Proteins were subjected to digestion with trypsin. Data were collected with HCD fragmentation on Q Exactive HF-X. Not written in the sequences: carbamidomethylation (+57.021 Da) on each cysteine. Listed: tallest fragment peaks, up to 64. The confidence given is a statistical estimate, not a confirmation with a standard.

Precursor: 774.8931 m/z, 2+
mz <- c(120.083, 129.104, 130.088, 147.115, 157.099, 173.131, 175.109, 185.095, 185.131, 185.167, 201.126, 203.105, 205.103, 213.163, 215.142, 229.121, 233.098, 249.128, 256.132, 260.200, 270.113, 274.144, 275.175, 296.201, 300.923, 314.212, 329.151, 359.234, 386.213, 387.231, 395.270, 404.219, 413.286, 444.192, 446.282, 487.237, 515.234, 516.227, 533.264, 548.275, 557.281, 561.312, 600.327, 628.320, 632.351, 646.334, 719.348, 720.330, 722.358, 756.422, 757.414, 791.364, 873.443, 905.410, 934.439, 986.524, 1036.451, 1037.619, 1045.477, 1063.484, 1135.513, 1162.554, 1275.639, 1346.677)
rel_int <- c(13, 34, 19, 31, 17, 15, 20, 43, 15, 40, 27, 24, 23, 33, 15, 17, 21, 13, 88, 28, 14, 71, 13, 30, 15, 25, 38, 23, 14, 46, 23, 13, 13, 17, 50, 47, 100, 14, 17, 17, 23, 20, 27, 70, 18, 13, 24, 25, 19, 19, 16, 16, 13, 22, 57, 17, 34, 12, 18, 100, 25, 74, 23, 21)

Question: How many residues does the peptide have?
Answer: Length: 13 residues.

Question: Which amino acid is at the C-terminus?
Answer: That is lysine (K).

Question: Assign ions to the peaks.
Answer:
y8	1063.48
b3-H2O	256.13
y9	1162.55
b3	274.14
y7	934.44
b4	387.23
b2-H2O	185.10
y1-H2O	129.10
y1	147.12
y5	719.35
b2	203.11
a4	359.23
y10	1275.64
y11	1346.68
a2	175.11
y1-NH3	130.09
y8-H2O	1045.48
int QWE	444.19
y4	533.26
y3-H2O	386.21
y2	275.18
y3	404.22

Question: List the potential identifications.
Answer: TTALVESQWEEQK (firm)
Probably co-isolated: VITVVMNAGDGETNK, 2+, precursor 774.40. Ions: b2 213.16, b3 314.21, y5 548.28, y7 720.33, y8 791.36, y9 905.41, y10 1036.45, y11 1135.51